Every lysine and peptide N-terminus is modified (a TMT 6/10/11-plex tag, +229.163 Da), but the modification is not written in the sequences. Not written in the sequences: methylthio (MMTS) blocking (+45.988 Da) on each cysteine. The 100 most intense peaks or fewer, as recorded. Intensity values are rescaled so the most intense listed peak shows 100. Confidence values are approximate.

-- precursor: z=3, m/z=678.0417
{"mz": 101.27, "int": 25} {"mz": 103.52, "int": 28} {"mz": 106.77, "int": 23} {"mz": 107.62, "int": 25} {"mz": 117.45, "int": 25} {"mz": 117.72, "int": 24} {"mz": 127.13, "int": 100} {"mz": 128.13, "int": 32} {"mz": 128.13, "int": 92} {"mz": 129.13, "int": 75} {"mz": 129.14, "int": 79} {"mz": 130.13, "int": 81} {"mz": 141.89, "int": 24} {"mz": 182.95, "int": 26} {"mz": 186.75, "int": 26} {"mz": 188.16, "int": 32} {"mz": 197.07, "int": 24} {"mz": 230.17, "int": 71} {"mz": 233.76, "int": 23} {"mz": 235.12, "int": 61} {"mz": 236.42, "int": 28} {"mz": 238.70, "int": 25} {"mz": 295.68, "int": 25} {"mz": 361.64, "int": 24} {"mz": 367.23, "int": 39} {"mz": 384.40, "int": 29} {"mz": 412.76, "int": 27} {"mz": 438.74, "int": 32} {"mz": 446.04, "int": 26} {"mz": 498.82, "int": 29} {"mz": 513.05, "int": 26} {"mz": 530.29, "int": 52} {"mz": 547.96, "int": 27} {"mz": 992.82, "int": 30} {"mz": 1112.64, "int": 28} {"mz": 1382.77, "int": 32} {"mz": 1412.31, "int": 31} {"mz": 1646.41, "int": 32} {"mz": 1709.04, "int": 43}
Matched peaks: reporter ion at 127.13, reporter ion at 128.13, reporter ion at 130.13, reporter ion at 129.14, reporter ion at 129.13, cleaved tag at 230.17, b2 at 530.29, b1 at 367.23, y5++ at 438.74, reporter ion at 128.13
Candidate sequences:
1. HYVYGPIPHTFDK [highly likely, 90%]
PTMs: only the fixed ones; Protein's organism: Oryctolagus cuniculus; Neutral mass: 2031.103 Da

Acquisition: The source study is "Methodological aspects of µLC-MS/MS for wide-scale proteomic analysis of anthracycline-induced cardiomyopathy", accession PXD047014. The sample was prepared from Oryctolagus cuniculus. The study tests whether microflow LC-MS/MS can replace nanoflow LC-MS/MS for deep TMT-based proteomics, applied to rabbit left ventricular myocardium from severe daunorubicin-induced cardiomyopathy. Three daunorubicin-treated and three saline control rabbits were TMT-labelled, pooled, and analysed after 1D or 2D (high-pH fractionation) separation. Conditions of this sample: strain: New Zealand White; material: left ventricular myocardium; tmt channels: daunorubicin-treated and saline control, 3 animals each. Protease for the digest: trypsin. The fragmentation method was HCD, and the measurements were made on Q Exactive.